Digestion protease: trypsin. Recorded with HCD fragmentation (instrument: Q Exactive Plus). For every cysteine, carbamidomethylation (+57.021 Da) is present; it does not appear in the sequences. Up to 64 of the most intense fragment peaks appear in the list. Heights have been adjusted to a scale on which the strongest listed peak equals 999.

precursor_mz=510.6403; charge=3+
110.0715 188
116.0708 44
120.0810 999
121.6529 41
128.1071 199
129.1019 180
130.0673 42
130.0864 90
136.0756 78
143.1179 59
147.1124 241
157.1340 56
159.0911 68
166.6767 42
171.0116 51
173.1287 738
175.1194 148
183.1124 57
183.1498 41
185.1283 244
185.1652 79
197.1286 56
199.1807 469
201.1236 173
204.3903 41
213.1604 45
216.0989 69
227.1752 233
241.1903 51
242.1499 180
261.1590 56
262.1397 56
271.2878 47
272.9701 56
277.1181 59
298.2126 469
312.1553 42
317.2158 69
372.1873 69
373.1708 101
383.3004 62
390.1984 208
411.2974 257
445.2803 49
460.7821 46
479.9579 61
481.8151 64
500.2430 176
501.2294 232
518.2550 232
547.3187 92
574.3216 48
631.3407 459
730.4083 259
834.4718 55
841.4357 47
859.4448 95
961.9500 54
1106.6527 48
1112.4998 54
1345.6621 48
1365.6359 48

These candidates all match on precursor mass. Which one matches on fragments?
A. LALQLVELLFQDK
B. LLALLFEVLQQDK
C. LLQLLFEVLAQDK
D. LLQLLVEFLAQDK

LLALLFEVLQQDK, option B. b and y ions matched to peaks: 5 for A, 10 for B, 5 for C and 5 for D.

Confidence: 0.99
Ion assignments: 120.0810 -> imm F, 199.1807 -> a2, 298.2126 -> b3, 631.3407 -> y5, 730.4083 -> y6, 411.2974 -> b4, 185.1283 -> int LA, 147.1124 -> y1, 227.1752 -> b2, 518.2550 -> y4, 501.2294 -> y4-17, 390.1984 -> y3, 129.1019 -> y1-18, 242.1499 -> int LQ, 500.2430 -> y4-18, 373.1708 -> y3-17, 859.4448 -> y7, 130.0864 -> y1-17, 185.1652 -> int VL-28, 372.1873 -> y3-18, 383.3004 -> a4, 277.1181 -> int FE, 262.1397 -> y2, 157.1340 -> int LA-28, 261.1590 -> int LF, 445.2803 -> int ALLF, 841.4357 -> y7-18, 213.1604 -> int VL